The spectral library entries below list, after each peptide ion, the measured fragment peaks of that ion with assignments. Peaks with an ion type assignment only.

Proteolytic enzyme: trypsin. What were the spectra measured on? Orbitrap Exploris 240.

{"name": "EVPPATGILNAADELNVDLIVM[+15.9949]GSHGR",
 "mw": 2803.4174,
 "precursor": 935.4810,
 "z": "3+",
 "mz": [175.119, 201.123, 229.118, 232.141, 266.149, 328.187, 329.145, 357.177, 367.198, 369.199, 380.183, 436.724, 442.230, 493.266, 513.253, 537.302, 550.779, 596.292, 657.335, 660.287, 695.357, 759.355, 859.442, 872.438, 921.527, 985.526, 1020.517, 1036.553, 1100.551, 1199.621, 1208.141, 1240.134, 1249.667, 1288.666, 1289.159, 1313.663, 1378.697, 1426.755],
 "y": [23, 80, 62, 20, 24, 15, 17, 12, 15, 21, 19, 16, 11, 18, 52, 38, 12, 21, 14, 52, 43, 100, 67, 66, 13, 40, 15, 48, 100, 40, 13, 23, 13, 14, 31, 43, 19, 12],
 "ion": ["y1", "a2", "b2", "y2", "PPA internal", "VDL internal", "NVD internal", "ELN internal", "PPAT internal", "y3", "y7(2+)", "y8(2+)", "LNVD internal", "y9(2+)", "y5", "PPATGI internal", "y10(2+)", "y6-CH4SO", "y12(2+)", "y6", "y7-CH4SO", "y7", "y25(3+)", "y8", "y9-CH4SO", "y9", "y19(2+)", "y10-CH4SO", "y10", "y11", "y24-CH4SO(2+)", "y24(2+)", "y12-CH4SO", "y25(2+)", "y25(2+) iso1", "y12", "b14", "y13"]}
Conf.: 99%

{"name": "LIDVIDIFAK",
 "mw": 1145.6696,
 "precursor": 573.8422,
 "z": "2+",
 "mz": [199.180, 218.151, 227.176, 342.203, 365.219, 443.214, 478.303, 706.417, 920.509, 1033.594],
 "y": [100, 17, 16, 12, 23, 32, 14, 23, 80, 18],
 "ion": ["a2", "y2", "b2", "b3", "y3", "DVID internal", "y4", "y6", "y8", "y9"]}
Conf.: 98%

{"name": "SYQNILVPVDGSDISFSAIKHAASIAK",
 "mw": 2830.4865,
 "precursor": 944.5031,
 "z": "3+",
 "mz": [218.150, 223.108, 379.161, 489.305, 493.205, 560.341, 578.294, 589.261, 606.287, 697.398, 701.367, 825.500, 851.960, 909.474, 1007.532, 1008.035, 1057.069, 1096.642, 1113.609, 1330.756, 1817.944],
 "y": [9, 16, 11, 5, 11, 10, 9, 6, 15, 11, 5, 7, 9, 16, 67, 100, 20, 8, 8, 15, 8],
 "ion": ["y2", "a2", "b3", "y5", "b4", "y6", "a5", "b5-NH3", "b5", "y7", "b6-H2O", "y8", "y17(2+)", "y18(2+)", "y20(2+)", "y20(2+) iso1", "y21(2+)", "y11", "y22(2+)", "y13", "y18"]}
Conf.: 99%